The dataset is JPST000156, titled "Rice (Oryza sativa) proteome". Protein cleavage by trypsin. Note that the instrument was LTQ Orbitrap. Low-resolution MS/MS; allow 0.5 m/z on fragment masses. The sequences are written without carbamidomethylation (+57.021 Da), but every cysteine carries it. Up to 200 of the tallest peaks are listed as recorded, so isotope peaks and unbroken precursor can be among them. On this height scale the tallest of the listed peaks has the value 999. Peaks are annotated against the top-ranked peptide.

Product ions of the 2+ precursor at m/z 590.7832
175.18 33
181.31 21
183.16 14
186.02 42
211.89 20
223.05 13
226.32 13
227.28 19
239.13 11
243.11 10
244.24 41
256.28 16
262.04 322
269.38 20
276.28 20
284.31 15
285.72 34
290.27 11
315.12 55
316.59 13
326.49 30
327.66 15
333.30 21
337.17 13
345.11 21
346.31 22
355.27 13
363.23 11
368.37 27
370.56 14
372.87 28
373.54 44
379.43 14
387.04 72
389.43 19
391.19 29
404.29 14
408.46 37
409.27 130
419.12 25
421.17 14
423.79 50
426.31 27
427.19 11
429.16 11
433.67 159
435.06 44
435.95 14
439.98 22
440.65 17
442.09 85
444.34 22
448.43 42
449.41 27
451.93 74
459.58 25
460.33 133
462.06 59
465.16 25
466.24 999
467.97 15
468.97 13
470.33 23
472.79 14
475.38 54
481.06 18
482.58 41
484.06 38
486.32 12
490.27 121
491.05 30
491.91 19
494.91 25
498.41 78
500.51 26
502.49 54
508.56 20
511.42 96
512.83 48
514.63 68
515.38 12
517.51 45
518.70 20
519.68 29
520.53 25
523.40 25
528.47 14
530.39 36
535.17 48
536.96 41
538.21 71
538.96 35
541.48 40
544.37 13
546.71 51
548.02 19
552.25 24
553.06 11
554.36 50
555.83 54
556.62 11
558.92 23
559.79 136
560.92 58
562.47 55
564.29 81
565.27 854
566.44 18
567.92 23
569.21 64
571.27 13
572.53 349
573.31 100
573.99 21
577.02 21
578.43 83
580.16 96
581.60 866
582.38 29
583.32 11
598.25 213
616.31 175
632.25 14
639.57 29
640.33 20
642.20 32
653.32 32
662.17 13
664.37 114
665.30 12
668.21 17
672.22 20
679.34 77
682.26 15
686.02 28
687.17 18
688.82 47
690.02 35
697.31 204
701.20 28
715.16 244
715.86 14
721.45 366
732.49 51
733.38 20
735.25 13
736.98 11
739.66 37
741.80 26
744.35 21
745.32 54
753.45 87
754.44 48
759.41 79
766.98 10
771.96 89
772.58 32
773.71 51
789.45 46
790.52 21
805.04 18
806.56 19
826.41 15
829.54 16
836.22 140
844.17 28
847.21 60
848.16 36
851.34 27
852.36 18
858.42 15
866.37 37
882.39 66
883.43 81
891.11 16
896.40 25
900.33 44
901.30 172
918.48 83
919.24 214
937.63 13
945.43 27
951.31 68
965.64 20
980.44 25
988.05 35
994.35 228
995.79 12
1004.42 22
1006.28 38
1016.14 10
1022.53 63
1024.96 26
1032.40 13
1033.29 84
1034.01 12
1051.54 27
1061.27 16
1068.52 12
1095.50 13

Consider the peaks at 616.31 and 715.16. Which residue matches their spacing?
Between the peaks lies a gap of 98.85, matching valine (V), for which the residue mass is 99.07.

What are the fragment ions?
175.18 y1, 262.04 y2, 345.11 b4, 409.27 y3, 442.09 b5-H2O, 460.33 b5, 466.24 y4, 565.27 y5, 566.44 y5 isotope, 581.60 precursor-H2O++, 598.25 b7-H2O, 616.31 b7, 664.37 y6, 665.30 y6 isotope, 697.31 b8-H2O, 715.16 b8, 721.45 y7, 836.22 y8, 901.30 b10-H2O, 919.24 b10, 1004.42 y10-H2O, 1022.53 y10

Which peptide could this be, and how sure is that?
GTADDGVVGFSR (confident)

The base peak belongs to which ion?
The ion y4 accounts for m/z 466.24: the last 4 residues (GFSR), charge 1+.

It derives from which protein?
glucan endo-1,3-beta-D-glucosidase (OsJ_29181, B9G3B3), residues 673 to 684; number of other genes with the same peptide: 1.

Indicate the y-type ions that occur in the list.
y1, y2, y3, y4, y5, y6, y7, y8 and y10.

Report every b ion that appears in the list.
b4, b5, b7, b8 and b10.